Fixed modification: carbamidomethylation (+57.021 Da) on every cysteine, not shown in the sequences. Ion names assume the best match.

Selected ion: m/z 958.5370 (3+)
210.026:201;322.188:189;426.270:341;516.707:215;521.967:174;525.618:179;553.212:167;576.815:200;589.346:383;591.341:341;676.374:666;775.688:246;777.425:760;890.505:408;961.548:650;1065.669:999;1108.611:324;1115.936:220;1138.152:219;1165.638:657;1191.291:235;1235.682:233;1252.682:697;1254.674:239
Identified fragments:
- y2 +FR, 322.188
- y5 +PAV, 589.346
- y6 +S, 676.374
- y7 +T, 777.425
- y8 +I, 890.505
- y9 +A, 961.548
- y10 +F, 1108.611
- y11 +G, 1165.638
- y12 +S, 1252.682
- b5, 426.270
- b11, 1065.669
Proposed sequence: AVLAALKPSTLPSVCLSGFAITSPAVFR (prob. 0.90)
Monoisotopic mass: 2872.5885 Da
Precursor error: +0.2 ppm
Intensity explained: 68%
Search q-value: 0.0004

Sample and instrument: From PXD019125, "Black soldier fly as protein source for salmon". Organism(s): Salmo salar. The study tested how diets with graded levels of black soldier fly larvae meal or paste, replacing part of the protein of a fishmeal and plant protein control diet, affect gut health, immune response and the skin mucus proteome of pre-smolt Atlantic salmon. Seven diets (two controls, three larvae meal levels, two larvae paste levels) were fed to triplicate tanks for seven weeks, and skin mucus from three fish per diet was analysed by label-free proteomics. Sample details: material: skin mucus; time: 7 weeks of feeding. Proteolysis: trypsin. Instrument used: Q Exactive. Fragmentation used: HCD.